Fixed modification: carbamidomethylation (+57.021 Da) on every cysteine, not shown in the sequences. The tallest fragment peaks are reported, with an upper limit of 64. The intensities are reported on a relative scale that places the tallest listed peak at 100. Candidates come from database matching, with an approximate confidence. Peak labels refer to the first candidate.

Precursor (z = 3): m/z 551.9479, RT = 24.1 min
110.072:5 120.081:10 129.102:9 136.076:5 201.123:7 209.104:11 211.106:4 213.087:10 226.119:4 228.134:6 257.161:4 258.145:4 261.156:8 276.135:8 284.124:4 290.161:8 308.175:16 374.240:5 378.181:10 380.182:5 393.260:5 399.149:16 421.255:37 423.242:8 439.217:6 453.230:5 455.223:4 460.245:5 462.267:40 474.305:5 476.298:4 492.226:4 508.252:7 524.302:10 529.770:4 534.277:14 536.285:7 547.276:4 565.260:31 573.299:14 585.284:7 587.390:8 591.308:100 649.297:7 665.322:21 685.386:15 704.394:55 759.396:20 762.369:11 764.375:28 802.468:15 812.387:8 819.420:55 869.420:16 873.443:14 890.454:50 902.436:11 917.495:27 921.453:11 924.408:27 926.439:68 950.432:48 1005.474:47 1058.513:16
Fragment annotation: 462.267 is y4 | 591.308 is y5 +E | 704.394 is y6 +I | 819.420 is y7 +D | 890.454 is y8 +A | 1005.474 is y9 +D | 209.104 is b2 +HA | 308.175 is b3 +V | 421.255 is b4 +I | 764.375 is b7 +MPD | 950.432 is b9 +AD | 257.161 is y2-NH3 | 573.299 is y5-H2O | 873.443 is y8-NH3 | 665.322 is y12-NH3²⁺ | 290.161 is b3-H2O | 534.277 is b5-H2O | 393.260 is a4 | 201.123 is int(TV) | 213.087 is int(PD) | 284.124 is int(PDA) | 399.149 is int(PDAD) | 110.072 is imm H
Suggested sequence: HAVIMPDADIESTVR
Estimated confidence: 99%
Other possibilities: none in contention
Mass error: +1.6 ppm; Bond coverage: 9 of 14; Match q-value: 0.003; Protein: methylmalonate-semialdehyde dehydrogenase (CoA acylating) (PPAR00522_LOCUS416, A0A7S0UIT6); Residues: 298-312; Measured neutral mass: 1652.822 Da; Termini: one end was not made by the enzyme; Residues the ladder does not order: H1-A2, M5-P6, S12-R15

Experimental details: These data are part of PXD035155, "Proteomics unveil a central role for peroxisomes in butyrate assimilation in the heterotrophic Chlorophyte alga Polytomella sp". organism=Polytomella sp. SAG 198.80. Sample conditions: strain: SAG 198.80; material: cells; medium: HBP medium with butyrate (1 gC/L); time: exponential growth phase. Proteins were cut into peptides with trypsin. Recorded on Q Exactive HF.